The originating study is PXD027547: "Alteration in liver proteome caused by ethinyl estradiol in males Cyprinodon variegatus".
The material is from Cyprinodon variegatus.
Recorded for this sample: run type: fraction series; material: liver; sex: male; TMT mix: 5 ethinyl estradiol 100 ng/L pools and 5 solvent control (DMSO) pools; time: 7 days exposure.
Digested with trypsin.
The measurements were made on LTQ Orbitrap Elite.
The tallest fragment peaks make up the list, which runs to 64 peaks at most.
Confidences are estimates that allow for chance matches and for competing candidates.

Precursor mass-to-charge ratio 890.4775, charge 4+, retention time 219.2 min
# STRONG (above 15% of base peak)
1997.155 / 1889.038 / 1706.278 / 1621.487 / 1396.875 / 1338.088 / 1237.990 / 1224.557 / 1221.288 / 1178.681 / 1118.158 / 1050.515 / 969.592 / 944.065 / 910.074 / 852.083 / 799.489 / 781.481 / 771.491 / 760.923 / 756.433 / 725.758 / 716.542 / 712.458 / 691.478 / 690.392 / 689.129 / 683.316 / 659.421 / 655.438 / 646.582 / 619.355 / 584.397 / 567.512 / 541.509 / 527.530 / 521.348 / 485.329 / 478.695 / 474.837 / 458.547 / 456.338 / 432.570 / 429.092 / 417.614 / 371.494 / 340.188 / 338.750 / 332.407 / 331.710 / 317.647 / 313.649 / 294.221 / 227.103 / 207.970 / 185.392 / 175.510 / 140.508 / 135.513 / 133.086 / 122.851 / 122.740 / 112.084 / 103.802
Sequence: [+229.1629]-AALVAGSVAPELINSIIMGNVMQSSADAPYIAR
Est. probability: 90%
Chemical formula: C153[13C]4H261N40[15N]O48S2
Matched intensity: 30%
Backbone bonds with an ion: 9 of 32
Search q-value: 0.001
Source protein: Acetyl-CoA acyltransferase 2 (A0A3Q2ECR0)
Position in protein: 39-71
Interpreted peaks: 340.19 (PEL internal) | 485.33 (b3) | 584.40 (b4) | 619.36 (y5) | 655.44 (b5) | 690.39 (y6) | 712.46 (b6) | 771.49 (a7) | 781.48 (b7-H2O) | 799.49 (b7) | 969.59 (b9) | 1050.52 (y10)